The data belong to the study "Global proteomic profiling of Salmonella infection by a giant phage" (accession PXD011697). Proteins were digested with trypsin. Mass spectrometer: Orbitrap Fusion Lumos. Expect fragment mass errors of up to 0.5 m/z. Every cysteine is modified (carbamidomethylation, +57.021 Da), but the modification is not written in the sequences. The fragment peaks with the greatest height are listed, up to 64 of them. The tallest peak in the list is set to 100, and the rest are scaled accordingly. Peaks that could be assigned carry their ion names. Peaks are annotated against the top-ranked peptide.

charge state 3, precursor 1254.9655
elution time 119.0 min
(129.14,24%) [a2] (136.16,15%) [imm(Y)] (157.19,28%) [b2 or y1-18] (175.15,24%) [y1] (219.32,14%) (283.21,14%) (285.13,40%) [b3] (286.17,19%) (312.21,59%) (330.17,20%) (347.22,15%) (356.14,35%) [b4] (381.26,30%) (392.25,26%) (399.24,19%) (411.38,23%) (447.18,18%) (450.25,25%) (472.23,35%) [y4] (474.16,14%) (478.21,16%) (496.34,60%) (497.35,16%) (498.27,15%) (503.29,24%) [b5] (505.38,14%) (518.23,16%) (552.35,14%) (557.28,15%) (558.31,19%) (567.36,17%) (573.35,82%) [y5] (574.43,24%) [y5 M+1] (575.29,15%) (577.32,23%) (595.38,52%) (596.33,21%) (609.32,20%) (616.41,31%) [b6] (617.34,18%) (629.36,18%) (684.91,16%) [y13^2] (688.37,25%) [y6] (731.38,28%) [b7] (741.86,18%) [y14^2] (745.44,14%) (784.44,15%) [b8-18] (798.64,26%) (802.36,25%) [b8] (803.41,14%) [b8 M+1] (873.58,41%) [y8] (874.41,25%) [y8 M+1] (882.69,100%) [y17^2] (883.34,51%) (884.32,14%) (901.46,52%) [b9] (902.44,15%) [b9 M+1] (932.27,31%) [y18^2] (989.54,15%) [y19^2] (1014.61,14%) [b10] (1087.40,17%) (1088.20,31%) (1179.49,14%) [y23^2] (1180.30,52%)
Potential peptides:
1) GVQAM[Oxidation]LDAVIDYLPSPVDVPAINGILD[Dehydrated]DGKDTPAER 0.40
2) GVQAM[Oxidation]LDAVIDYLPSPVDVPAINGILDD[Dehydrated]GKDTPAER 0.40
Precursor neutral mass: 3761.875 Da